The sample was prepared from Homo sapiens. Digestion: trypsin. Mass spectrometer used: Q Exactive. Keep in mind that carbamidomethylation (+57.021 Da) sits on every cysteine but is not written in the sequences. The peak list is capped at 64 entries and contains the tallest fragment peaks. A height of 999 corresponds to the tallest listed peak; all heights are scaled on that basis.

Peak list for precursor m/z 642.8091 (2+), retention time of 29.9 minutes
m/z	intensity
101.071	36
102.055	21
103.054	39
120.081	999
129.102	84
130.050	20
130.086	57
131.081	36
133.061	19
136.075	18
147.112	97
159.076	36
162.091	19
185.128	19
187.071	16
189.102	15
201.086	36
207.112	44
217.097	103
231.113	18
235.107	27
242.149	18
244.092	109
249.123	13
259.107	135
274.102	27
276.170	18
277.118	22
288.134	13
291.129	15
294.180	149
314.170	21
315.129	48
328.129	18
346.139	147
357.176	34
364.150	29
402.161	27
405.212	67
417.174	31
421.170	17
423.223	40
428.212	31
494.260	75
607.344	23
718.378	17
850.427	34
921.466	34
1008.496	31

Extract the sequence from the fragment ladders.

Precursor (2+) at m/z 642.8091: neutral mass 1283.604 Da.

y series, reading in from the C-terminus, initial value water plus a proton (19.018):
y1 147.112: +128.094 = K
y2 294.180: +147.068 = F
y3 423.223: +129.043 = E
y4 494.260: +71.037 = A
y5 607.344: +113.084 = L/I
y7 850.427: +243.083 = maybe D + Q, or E + N, or G + W; order not shown
y8 921.466: +71.039 = A
y9 1008.496: +87.030 = S
Last y -> MH+ (whole peptide): 276.11 = maybe E + F; order not shown

b ions in order from the N-terminus, measured from a proton (1.007):
b1 130.050: +129.043 = maybe E
b2 277.118: +147.068 = F
b3 364.150: +87.032 = S

Reading, N- to C-terminus: [129.043 Da]FSA[243.083 Da]LAEFK (unresolved stretches are given as masses). I and L are not distinguished.

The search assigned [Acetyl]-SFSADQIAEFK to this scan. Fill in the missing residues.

The gap of 129.043 is [Acetyl]-S, calculated 129.043.
The gap of 243.083 is DQ, calculated 243.086.
Peptide mass: 1283.603 Da (calculated).

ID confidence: 99%
Explained peaks:
120.081 → F immonium
294.180 → y2
346.139 → b3-H2O
259.107 → b2-H2O
244.092 → internal-DQ
217.097 → internal-FS-H2O
147.112 → y1
129.102 → y1-H2O
494.260 → y4
405.212 → y3-H2O
130.086 → y1-NH3
315.129 → internal-ADQ
207.112 → internal-FS-CO
423.223 → y3
101.071 → Q immonium
201.086 → internal-AE
131.081 → internal-SA-CO
159.076 → internal-SA
921.466 → y8
850.427 → y7
357.176 → internal-DQI
1008.496 → y9
428.212 → internal-ADQI
417.174 → b4-H2O
364.150 → b3
402.161 → internal-SADQ
235.107 → internal-FS
274.102 → internal-SAD
607.344 → y5
277.118 → b2
102.055 → a1
314.170 → internal-IAE
130.050 → b1
185.128 → internal-IA
242.149 → internal-QI
276.170 → y2-H2O
718.378 → y6-NH3
421.170 → internal-FSAD
187.071 → internal-AD
249.123 → a2